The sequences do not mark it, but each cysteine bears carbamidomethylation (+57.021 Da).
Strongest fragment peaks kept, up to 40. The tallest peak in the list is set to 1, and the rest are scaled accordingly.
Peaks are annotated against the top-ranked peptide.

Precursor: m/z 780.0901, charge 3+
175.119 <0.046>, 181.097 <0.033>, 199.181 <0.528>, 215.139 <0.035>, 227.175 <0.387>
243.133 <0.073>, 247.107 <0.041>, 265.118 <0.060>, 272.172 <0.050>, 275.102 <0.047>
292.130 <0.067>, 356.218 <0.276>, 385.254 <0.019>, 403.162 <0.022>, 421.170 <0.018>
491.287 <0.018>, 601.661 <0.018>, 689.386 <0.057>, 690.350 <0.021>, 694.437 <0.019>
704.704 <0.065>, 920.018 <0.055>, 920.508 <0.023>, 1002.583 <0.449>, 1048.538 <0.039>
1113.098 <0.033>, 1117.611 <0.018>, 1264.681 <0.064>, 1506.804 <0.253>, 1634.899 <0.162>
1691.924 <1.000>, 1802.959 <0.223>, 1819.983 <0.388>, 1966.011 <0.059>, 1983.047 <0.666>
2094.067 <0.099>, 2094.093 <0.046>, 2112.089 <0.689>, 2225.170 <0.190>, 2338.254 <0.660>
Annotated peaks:
| m/z | ion |
|---|---|
| 175.119 | y1 |
| 272.172 | y2 |
| 385.254 | y3 |
| 1002.583 | y8 |
| 1117.611 | y9 |
| 1264.681 | y10 |
| 689.386 | y11(2+) |
| 1506.804 | y12 |
| 1634.899 | y13 |
| 1691.924 | y14 |
| 1819.983 | y15 |
| 1983.047 | y16 |
| 2112.089 | y17 |
| 704.704 | y17(3+) |
| 2225.170 | y18 |
| 1113.098 | y18(2+) |
| 227.175 | b2 |
| 356.218 | b3 |
| 694.437 | y6-NH3 |
| 1802.959 | y15-NH3 |
| 1966.011 | y16-NH3 |
| 2094.067 | y17-H2O |
| 199.181 | a2 |
| 2338.254 | precursor |
| 215.139 | int(LE-CO) |
| 243.133 | int(LE) |
| 292.130 | int(YQ) |
| 403.162 | int(EYQ-H2O) |
| 421.170 | int(EYQ) |
Call: LLEYQGKELFDQYGIRIPR
Match confidence: 0.99
Modified residues: none | Monoisotopic mass: 2337.2481 Da | Precursor error: +0.2 ppm | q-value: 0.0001 | Protein match: Succinyl-CoA ligase (ADP-forming) beta subunit (sucC, A0A060HDX2) | Residues: 8-26 | Species: Nitrososphaera viennensis | Order not fixed by the main ion series: Q12-R16

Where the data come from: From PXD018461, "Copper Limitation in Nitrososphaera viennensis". Organism: Nitrososphaera viennensis EN76. Experimental condition: strain: EN76; material: cells; treatment: copper limitation (TETA chelator); time: 13 days; extract: TRIzol protein extract. Protein digestion was performed with trypsin. The instrument used was Q Exactive Plus. Fragment peaks have been charge-reduced to 1+ wherever their charge could be determined.